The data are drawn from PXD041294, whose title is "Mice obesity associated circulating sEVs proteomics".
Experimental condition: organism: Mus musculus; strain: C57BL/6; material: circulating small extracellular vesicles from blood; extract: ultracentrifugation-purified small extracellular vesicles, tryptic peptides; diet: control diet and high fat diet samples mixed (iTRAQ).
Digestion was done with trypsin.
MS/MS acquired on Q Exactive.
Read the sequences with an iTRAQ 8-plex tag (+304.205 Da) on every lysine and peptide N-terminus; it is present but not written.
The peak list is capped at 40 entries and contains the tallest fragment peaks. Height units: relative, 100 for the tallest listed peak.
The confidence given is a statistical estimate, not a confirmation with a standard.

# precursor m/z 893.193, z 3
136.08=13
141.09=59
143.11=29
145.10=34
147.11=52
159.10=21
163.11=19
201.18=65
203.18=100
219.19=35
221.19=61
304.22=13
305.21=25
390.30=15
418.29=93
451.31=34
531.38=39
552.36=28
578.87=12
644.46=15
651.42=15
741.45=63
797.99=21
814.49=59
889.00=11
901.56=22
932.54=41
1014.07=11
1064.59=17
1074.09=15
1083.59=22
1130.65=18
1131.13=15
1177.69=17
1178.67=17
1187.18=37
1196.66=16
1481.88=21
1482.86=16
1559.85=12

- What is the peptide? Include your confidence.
  LLLQEVRLPDLPGN(+0.98)YVTK - confident

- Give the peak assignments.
    451.31 y(1)
  552.36 y(2)
  651.42 y(3)
  814.49 y(4)
  1083.59 y(7)
  1196.66 y(8)
  889.00 y(13)(2+)
  1074.09 y(16)(2+)
  418.29 b(1)
  531.38 b(2)
  644.46 b(3)
  901.56 b(5)
  578.87 b(7)(2+)
  1481.88 b(10)
  741.45 b(10)(2+)
  797.99 b(11)(2+)
  932.54 b(14)(2+)
  1014.07 b(15)(2+)
  1178.67 y(8)-H2O
  390.30 a(1)
  136.08 immonium Y

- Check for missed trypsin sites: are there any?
  1 skipped, after R7.

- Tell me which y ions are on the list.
  y1, y2, y3, y4, y7, y8, y13 and y16.

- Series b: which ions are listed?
  b1, b2, b3, b5, b7, b10, b11, b14 and b15.